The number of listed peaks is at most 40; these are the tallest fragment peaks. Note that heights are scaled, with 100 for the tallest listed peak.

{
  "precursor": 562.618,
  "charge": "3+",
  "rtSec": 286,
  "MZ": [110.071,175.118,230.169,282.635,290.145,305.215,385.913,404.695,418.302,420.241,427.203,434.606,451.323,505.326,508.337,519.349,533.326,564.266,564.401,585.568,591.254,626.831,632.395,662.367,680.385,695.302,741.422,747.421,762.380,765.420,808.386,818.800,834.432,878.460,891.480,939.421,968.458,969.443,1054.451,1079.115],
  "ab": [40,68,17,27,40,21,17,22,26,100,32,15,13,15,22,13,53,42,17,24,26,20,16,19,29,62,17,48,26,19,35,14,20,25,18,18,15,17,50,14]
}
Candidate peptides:
  (tmtpro)-DIVN(deam)MLMHHDR: secure
Chemical formula: C65[13C]7H117N19[15N]2O21S2; Intensity explained: 63%; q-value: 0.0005
Identified fragments:
- 420.241: b1
- 175.118: y1
- 695.302: y5
- 533.326: b2
- 1054.451: y8
- 747.421: b4
- 564.266: y4
- 110.071: H immonium
- 290.145: y2
- 808.386: y6
- 427.203: y3
- 282.635: y4^2
- 878.460: b5
- 404.695: y6^2
- 305.215: whole tag
- 939.421: y7
- 632.395: b3
- 505.326: a2

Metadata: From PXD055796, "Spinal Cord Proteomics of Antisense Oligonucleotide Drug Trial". The sample under study is from Homo sapiens. Sample conditions: run type: fraction series; material: spinal cord tissue; extract: high-pH reversed-phase peptide fraction; fraction: 62. Protein cleavage by trypsin. The mass spectrometer used was Orbitrap Astral, with HCD as the fragmentation method.